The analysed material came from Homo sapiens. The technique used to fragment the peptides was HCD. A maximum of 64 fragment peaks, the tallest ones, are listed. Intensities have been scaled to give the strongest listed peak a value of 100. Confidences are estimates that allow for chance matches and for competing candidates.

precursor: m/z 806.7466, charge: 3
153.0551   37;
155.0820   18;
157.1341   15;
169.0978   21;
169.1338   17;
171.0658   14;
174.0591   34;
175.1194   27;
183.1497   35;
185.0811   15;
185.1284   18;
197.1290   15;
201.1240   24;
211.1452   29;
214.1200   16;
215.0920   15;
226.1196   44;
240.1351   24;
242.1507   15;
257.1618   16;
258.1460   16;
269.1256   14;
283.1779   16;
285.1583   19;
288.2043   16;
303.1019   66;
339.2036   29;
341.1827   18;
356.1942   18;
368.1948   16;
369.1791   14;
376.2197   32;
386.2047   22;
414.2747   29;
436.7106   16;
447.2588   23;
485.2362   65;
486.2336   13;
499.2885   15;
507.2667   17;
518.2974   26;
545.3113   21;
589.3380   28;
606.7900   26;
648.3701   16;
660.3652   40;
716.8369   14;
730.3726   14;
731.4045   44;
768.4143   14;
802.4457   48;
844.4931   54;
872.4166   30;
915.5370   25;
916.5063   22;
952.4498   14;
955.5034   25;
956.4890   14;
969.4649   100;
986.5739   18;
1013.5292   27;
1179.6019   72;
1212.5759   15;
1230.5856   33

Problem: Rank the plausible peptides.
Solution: QGTVIGSSPQMSGMAALAAAAAATQK [99%]

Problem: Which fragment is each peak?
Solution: 214.12: internal AAA, 257.16: y2-H2O, 258.15: y2-NH3, 269.13: b3-H2O, 285.16: internal AAAA, 368.19: b4-H2O, 369.18: b4-NH3, 376.22: y3, 386.20: b4, 447.26: y4, 499.29: b5, 518.30: y5, 589.34: y6, 660.37: y7, 730.37: b8, 731.40: y8, 802.45: y9, 915.54: y10, 955.50: b10, 986.57: y11, 1212.58: b13-H2O, 1230.59: b13

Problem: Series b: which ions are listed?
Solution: b4, b5, b8, b10 and b13.

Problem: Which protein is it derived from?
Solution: Host cell factor 1 (HCFC1, P51610), residues 533 to 558.

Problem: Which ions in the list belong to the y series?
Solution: y3, y4, y5, y6, y7, y8, y9, y10 and y11.